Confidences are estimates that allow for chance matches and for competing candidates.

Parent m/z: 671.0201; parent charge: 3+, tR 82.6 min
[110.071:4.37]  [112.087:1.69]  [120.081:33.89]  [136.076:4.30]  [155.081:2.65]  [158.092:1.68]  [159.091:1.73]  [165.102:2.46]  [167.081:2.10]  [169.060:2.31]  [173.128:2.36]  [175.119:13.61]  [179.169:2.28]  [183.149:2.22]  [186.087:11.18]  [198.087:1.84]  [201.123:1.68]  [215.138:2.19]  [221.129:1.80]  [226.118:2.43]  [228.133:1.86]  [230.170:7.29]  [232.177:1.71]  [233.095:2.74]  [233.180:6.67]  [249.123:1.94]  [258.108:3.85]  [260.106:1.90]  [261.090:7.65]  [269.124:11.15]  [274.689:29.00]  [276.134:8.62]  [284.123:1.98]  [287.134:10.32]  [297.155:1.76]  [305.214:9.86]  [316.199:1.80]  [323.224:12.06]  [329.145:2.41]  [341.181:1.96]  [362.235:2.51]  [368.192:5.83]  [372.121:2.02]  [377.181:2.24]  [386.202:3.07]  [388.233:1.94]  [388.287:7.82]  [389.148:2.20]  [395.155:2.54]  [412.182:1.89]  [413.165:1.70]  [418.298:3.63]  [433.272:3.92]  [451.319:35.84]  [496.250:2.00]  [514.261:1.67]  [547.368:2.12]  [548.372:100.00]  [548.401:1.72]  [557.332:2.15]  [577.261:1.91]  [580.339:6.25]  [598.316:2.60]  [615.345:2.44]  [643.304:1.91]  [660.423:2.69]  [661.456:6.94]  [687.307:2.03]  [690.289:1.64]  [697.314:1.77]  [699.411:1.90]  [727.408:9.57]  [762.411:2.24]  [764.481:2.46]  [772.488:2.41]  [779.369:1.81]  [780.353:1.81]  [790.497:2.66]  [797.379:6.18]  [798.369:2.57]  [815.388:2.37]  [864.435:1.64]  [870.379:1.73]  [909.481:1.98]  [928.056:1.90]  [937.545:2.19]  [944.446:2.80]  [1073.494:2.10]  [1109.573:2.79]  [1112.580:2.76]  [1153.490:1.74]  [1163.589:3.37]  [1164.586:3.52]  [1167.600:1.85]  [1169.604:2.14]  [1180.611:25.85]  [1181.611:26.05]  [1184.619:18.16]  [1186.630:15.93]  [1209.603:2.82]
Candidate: ANTVQEATFQMELPK[TMTpro], 0.99
Mods: a TMTpro tag on K15 | Molecular formula: C82[13C]7H144N20[15N]2O28S | Monoisotopic mass: 2010.0417 Da | Explained intensity: 55% | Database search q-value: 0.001 | Source protein: Inter-alpha-trypsin inhibitor heavy chain H4 (ITIH4, Q14624) | Taxon: Homo sapiens | Precursor neutral mass: 2010.038 Da
Fragment annotation: 120.08 immonium F, 158.09 a2, 169.06 b2-NH3, 173.13 int TV-CO, 186.09 b2, 201.12 int TV, 221.13 int TF-CO, 228.13 int VQ, 233.10 int ME-CO, 249.12 int TF, 258.11 int QE, 260.11 int QM, 261.09 int ME, 269.12 b3-H2O, 274.69 y2++, 276.13 int FQ, 287.13 b3, 305.21 tag ion, 329.15 int QEA, 368.19 b4-H2O, 377.18 int TFQ, 386.20 b4, 389.15 int QME, 451.32 y1, 496.25 b5-H2O, 514.26 b5, 548.37 y2, 643.30 b6, 661.46 y3, 697.31 b7-NH3, 772.49 y4-H2O, 790.50 y4, 797.38 b8-H2O, 798.37 b8-NH3, 815.39 b8, 944.45 b9-H2O, 1073.49 b10-NH3

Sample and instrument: Biological source: Homo sapiens. Enzymatic digestion was performed using trypsin. Instrument: Orbitrap Exploris 480 (fragmentation by HCD).